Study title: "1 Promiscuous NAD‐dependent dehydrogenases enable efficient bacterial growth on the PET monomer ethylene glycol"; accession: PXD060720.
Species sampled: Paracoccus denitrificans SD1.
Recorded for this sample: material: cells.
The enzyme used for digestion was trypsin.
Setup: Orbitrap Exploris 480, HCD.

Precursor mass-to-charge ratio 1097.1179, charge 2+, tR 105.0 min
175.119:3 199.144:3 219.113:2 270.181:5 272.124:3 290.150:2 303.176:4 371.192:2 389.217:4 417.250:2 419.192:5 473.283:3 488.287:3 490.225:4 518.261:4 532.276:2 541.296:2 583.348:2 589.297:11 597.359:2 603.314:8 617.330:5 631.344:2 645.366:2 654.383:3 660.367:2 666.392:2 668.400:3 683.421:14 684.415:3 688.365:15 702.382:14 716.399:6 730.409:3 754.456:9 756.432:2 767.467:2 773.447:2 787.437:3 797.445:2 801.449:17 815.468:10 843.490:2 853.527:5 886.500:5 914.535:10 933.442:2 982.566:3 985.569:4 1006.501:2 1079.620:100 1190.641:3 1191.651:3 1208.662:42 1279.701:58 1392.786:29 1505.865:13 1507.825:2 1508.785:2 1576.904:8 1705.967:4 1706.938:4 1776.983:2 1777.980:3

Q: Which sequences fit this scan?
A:
#1 VVAFAEALLAEPEVAPIGLGAR	0.99

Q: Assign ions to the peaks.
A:
- 175.119: y1 +R
- 303.176: y3 +GA
- 473.283: y5 +GL
- 683.421: y7 +PI
- 754.456: y8 +A
- 853.527: y9 +V
- 982.566: y10 +E
- 1079.620: y11 +P
- 1208.662: y12 +E
- 1279.701: y13 +A
- 1392.786: y14 +L
- 1505.865: y15 +L
- 1576.904: y16 +A
- 1776.983: y18 +AE
- 199.144: b2 +VV
- 270.181: b3 +A
- 417.250: b4 +F
- 488.287: b5 +A
- 617.330: b6 +E
- 688.365: b7 +A
- 801.449: b8 +L
- 914.535: b9 +L
- 985.569: b10 +A
- 1777.980: b18
- 666.392: y7-17
- 631.344: y13-18^2
- 660.367: a7
- 219.113: internal AF
- 272.124: internal AEA
- 290.150: internal AFA
- 389.217: internal VAFA
- 419.192: internal AFAE

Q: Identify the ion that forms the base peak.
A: The m/z 1079.620 peak is y11, meaning the last 11 residues (PEVAPIGLGAR), charge 1+.